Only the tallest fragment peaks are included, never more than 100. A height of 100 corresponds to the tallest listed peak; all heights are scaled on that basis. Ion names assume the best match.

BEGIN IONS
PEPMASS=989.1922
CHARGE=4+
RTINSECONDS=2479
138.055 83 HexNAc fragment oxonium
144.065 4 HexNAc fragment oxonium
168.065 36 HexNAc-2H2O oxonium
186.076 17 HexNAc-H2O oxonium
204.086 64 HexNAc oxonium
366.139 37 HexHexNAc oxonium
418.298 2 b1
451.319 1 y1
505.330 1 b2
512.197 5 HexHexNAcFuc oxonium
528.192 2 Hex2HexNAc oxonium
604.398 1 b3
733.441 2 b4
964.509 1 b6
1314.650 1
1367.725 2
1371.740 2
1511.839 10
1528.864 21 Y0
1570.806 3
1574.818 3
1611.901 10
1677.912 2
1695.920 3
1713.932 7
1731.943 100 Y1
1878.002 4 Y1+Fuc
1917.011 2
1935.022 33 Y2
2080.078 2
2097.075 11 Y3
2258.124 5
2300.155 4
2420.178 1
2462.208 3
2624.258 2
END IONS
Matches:
1) [TMTpro]-LSVEC[Carbamidomethyl]ANK[TMTpro] with an N-glycan of about 2425 Da, composition not settled (probable, 90%)

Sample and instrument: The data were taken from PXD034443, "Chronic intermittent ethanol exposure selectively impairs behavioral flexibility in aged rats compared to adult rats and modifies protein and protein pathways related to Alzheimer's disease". The sample material stems from Rattus norvegicus. Experimental condition: material: hippocampus; time: aged (70 weeks old at start); tmt mix: ethanol gavage and water gavage rats; fraction: 2. Peptides were produced with trypsin as the protease. The mass spectrometer was Q Exactive HF.